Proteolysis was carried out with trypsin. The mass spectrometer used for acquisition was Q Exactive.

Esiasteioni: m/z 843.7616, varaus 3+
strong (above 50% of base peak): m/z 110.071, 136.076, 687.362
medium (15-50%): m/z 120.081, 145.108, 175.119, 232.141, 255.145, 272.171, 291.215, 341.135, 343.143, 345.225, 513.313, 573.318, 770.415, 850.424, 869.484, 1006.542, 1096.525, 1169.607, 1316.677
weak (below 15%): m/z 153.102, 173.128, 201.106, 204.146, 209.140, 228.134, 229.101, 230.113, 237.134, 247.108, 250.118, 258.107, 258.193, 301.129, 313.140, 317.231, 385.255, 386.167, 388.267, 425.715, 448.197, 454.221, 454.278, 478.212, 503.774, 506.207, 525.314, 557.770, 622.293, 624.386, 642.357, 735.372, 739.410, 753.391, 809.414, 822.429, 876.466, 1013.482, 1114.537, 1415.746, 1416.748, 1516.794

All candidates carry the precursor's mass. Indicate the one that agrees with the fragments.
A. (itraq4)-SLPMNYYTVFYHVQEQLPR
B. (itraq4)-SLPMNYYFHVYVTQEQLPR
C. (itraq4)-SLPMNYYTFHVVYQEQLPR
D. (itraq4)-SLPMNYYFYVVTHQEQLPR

It is A, (itraq4)-SLPMNYYTVFYHVQEQLPR. Matched fragment ions of the b and y series: 20 for A, 13 for B, 15 for C and 13 for D.

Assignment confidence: 99%
Assigned peaks: imm H (110.071); imm F (120.081); imm Y (136.076); tag ion (145.108); y1 (175.119); int(PM-CO) (201.106); a1 (204.146); int(HV-CO) (209.140); int(VQ) (228.134); int(PM) (229.101); int(QE-CO) (230.113); b1 (232.141); int(HV) (237.134); y2-NH3 (255.145); int(QE) (258.107); y2 (272.171); int(YH) (301.129); a2 (317.231); int(PMN) (343.143); b2 (345.225); y3 (385.255); int(QEQ) (386.167); int(FYH) (448.197); y8 2+ (503.774); int(PMNY) (506.207); y4 (513.313); b4 (573.318); y5 (642.357); b5 (687.362); y6-NH3 (753.391); y6 (770.415); a6 (822.429); b6 (850.424); y7 (869.484); y8 (1006.542); b7 (1013.482); b8-H2O (1096.525); b8 (1114.537); y9 (1169.607); y10 (1316.677); y11 (1415.746); y11 iso1 (1416.748); y12 (1516.794)